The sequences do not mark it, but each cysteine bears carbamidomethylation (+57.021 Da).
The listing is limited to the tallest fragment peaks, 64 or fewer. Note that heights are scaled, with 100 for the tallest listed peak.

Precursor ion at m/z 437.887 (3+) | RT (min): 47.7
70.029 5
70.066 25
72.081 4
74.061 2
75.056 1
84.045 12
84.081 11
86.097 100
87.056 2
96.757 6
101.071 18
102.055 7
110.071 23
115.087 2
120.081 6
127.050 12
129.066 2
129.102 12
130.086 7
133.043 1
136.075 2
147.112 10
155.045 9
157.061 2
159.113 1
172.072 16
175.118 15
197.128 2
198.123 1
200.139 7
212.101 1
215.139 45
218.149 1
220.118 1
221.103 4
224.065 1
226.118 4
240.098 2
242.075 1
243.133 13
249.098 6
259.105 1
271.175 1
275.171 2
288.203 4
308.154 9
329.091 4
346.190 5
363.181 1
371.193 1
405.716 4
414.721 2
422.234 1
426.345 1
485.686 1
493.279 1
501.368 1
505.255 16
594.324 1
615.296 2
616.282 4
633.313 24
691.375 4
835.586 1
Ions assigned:
m/z 147.112: y1
m/z 74.061: y1 2+
m/z 218.149: y2
m/z 275.171: y3
m/z 422.234: y4
m/z 493.279: y5
m/z 594.324: y6
m/z 691.375: y7
m/z 346.190: y7 2+
m/z 414.721: y8 2+
m/z 172.072: b2
m/z 259.105: b3
m/z 129.102: y1-H2O
m/z 130.086: y1-NH3
m/z 200.139: y2-H2O
m/z 405.716: y8-H2O 2+
m/z 155.045: b2-NH3
m/z 242.075: b3-NH3
m/z 70.066: imm(P)
m/z 84.045: imm(Q-NH3)
m/z 84.081: imm(K-NH3)
m/z 87.056: imm(N)
m/z 101.071: imm(Q)
m/z 110.071: imm(H)
m/z 120.081: imm(F)
Top candidate: GNSPQHPTAFGAK 0.99
Monoisotopic mass: 1310.6367 Da; Explained intensity: 37%; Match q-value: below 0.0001; Protein match: P-type domain-containing protein (TRIADDRAFT_37758, B3RWC2); Location: 672-684; Order not fixed by the main ion series: G1-N2, P4-Q5

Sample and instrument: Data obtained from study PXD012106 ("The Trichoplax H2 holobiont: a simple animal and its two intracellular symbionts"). The specimen is from Trichoplax sp. H2. Enzyme used for proteolysis: trypsin. Instrument = Q Exactive; fragmentation = HCD.